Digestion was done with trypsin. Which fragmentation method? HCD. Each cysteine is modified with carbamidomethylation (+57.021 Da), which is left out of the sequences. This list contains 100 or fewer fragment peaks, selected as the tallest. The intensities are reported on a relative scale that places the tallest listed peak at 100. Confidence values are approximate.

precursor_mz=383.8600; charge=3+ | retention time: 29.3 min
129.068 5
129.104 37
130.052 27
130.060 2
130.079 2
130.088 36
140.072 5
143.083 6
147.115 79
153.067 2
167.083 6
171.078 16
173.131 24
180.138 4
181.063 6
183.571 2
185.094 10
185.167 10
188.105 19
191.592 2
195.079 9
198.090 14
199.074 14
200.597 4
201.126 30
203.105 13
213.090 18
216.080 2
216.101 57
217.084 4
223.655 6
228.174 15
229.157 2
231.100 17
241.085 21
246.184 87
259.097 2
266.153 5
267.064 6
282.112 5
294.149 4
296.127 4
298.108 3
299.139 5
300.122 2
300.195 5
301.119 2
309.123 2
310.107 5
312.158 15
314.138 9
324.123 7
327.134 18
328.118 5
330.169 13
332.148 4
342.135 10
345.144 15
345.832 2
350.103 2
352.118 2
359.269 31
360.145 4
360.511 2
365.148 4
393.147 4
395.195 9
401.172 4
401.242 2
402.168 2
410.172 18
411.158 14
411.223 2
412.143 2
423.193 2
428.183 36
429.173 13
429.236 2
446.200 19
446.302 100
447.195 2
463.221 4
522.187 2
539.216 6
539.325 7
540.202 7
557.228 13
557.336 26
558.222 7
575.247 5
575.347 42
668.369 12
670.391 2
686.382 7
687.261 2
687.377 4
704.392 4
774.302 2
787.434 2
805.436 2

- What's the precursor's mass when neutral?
  The m/z less the proton mass (1.00728), all multiplied by 3, is 1148.558 Da.

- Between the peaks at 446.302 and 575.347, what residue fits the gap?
  The residue mass of glutamate (E) is 129.043, which matches the gap of 129.045.

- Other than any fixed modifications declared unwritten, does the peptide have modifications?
  No, nothing to report.

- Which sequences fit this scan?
  NTETEESLVK (0.99)

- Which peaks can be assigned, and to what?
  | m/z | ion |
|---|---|
| 147.115 | y1 |
| 246.184 | y2 |
| 359.269 | y3 |
| 180.138 | y3 2+ |
| 446.302 | y4 |
| 223.655 | y4 2+ |
| 575.347 | y5 |
| 704.392 | y6 |
| 805.436 | y7 |
| 216.101 | b2 |
| 345.144 | b3 |
| 129.104 | y1-H2O |
| 130.088 | y1-NH3 |
| 228.174 | y2-H2O |
| 229.157 | y2-NH3 |
| 557.336 | y5-H2O |
| 686.382 | y6-H2O |
| 787.434 | y7-H2O |
| 198.090 | b2-H2O |
| 199.074 | b2-NH3 |
| 327.134 | b3-H2O |
| 328.118 | b3-NH3 |
| 428.183 | b4-H2O |
| 557.228 | b5-H2O |
| 687.261 | b6-NH3 |
| 188.105 | a2 |
| 173.131 | int SL-CO |
| 201.126 | int SL |
| 203.105 | int TE-CO |
| 213.090 | int TE-H2O |
| 217.084 | int ES |
| 231.100 | int TE |
| 241.085 | int EE-H2O |
| 259.097 | int EE |
| 300.195 | int SLV |
| 312.158 | int ESL-H2O |
| 314.138 | int TET-H2O |
| 330.169 | int ESL |
| 332.148 | int TET |
| 342.135 | int ETE-H2O |
| 360.145 | int ETE |
| 429.236 | int ESLV |

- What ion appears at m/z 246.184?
  Ion y2 is the peak at m/z 246.184: the last 2 residues (VK), charge 1+.

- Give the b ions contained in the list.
  b2 and b3.

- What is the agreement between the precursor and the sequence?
  The theoretical m/z is 383.8593, which gives an error of +1.8 ppm.